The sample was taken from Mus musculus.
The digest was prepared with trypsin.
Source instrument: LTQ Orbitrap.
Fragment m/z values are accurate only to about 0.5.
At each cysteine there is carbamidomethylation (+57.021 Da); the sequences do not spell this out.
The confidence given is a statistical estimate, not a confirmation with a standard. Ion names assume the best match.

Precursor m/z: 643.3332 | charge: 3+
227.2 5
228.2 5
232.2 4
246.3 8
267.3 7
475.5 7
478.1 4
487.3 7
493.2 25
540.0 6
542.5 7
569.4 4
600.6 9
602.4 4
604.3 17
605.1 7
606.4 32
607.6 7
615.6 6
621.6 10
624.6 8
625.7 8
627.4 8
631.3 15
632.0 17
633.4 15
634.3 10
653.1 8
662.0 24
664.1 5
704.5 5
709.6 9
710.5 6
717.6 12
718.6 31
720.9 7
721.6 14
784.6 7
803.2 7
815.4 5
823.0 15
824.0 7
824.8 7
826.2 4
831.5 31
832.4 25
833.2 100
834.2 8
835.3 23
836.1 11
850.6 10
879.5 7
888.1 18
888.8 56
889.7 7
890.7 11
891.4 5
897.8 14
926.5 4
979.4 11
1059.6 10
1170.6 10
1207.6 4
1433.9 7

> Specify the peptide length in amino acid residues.
Residues: 16.

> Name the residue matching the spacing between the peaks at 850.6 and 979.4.
The observed gap, 128.8, agrees with the residue mass of glutamate (E), 129.0.

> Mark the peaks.
| m/z | ion |
|---|---|
| 267.3 | y2 +NK[Label:13C(6)] |
| 493.2 | y4 +PE |
| 606.4 | y5 +L |
| 850.6 | y7 +ED |
| 979.4 | y8 +E |
| 1433.9 | y12 |
| 717.6 | y12(2+) |
| 784.6 | y13(2+) +K[Label:13C(6)] |
| 833.2 | y14(2+) +P |
| 897.8 | y15(2+) +E |
| 540.0 | b9(2+) |
| 662.0 | b11(2+) +ED |
| 718.6 | b12(2+) +L |
| 831.5 | b14(2+) +PE |
| 888.8 | b15(2+) +N |
| 246.3 | b2-H2O |
| 653.1 | b11-H2O(2+) |
| 709.6 | b12-H2O(2+) |
| 879.5 | b15-H2O(2+) |
| 604.3 | y10(2+) or b10(2+) |
| 721.6 | b6 or y6 |
| 607.6 | y5 M+1 |

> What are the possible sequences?
  K[Label:13C(6)]EPK[Label:13C(6)]PEPMEEDLPENK[Label:13C(6)] (0.99)

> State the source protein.
Stress-induced-phosphoprotein 1 (Stip1, Q60864), residues 207 to 222.

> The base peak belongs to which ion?
The peak at m/z 833.2 is assigned to y14(2+), which represents the last 14 residues (PKPEPMEEDLPENK), charge 2+.

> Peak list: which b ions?
b9, b11, b12, b14 and b15.